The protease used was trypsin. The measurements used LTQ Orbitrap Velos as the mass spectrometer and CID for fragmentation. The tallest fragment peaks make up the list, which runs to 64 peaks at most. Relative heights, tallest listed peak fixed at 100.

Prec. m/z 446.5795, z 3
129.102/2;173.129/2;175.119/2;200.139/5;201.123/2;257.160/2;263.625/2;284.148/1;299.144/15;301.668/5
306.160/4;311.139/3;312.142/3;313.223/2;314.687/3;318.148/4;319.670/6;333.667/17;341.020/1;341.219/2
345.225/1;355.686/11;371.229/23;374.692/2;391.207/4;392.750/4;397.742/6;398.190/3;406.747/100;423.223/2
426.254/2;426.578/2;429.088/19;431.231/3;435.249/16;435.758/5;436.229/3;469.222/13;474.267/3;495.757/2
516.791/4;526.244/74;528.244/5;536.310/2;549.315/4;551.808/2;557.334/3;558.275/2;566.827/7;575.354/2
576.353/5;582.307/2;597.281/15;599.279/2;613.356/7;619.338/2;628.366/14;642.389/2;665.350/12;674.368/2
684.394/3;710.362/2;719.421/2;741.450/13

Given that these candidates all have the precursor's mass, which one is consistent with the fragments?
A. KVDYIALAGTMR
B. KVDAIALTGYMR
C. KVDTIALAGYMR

C, sequence KVDTIALAGYMR. Ion types: b and y; matched: 5 for A, 8 for B and 18 for C.

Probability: 0.99
Interpreted peaks: b8++ at 406.747, y4+ at 526.244, b7++ at 371.229, y5++ at 299.144, y5+ at 597.281, b6+ at 628.366, b7+ at 741.450, y3+ at 469.222, y6++ at 355.686, b8-H2O++ at 397.742, y2+ at 306.160, y7++ at 391.207, b10++ at 516.791, b6++ at 314.687, b5+ at 557.334, y4++ at 263.625, b9-H2O++ at 426.254, y6+ at 710.362, y1+ at 175.119, b11++ at 582.307